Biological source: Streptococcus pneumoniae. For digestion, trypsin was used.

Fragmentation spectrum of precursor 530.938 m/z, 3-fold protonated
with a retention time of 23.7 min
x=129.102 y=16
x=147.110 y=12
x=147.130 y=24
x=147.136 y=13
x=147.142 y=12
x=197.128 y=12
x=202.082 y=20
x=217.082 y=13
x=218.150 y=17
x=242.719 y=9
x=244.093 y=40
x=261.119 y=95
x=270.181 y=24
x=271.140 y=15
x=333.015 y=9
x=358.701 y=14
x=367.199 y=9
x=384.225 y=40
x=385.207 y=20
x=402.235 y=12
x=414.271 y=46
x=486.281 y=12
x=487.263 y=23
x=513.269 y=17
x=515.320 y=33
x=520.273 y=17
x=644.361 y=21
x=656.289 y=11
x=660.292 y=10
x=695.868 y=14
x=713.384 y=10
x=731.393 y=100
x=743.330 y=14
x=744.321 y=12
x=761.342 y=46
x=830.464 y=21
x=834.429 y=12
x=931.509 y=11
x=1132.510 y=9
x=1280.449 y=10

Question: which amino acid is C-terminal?
Lysine, symbol K.

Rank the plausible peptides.
1. SNSNKETVSETPVAK (almost certain)

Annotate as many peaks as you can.
731.39 y7 | 261.12 a3 | 414.27 y4 | 761.34 b7 | 515.32 y5 | 830.46 y8 | 644.36 y6 | 202.08 b2 | 218.15 y2 | 129.10 y1-H2O | 743.33 b7-H2O | 217.08 internal-SE | 744.32 b7-NH3 | 197.13 internal-PV | 931.51 y9 | 713.38 y7-H2O | 660.29 b6

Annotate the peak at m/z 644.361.
Ion: y6. m/z: 644.361. Corresponds to the last 6 residues (ETPVAK), charge 1+.

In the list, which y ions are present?
y2, y4, y5, y6, y7, y8 and y9.

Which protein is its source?
Phosphoglycerate kinase,Phosphoglycerate kinase,phosphoglycerate kinase,3-phosphoglycerate kinase,Phosphoglycerate kinase (pgk_1, A0A2U3S136), residues 192 to 206 (not unique: other genes encoding it, 4).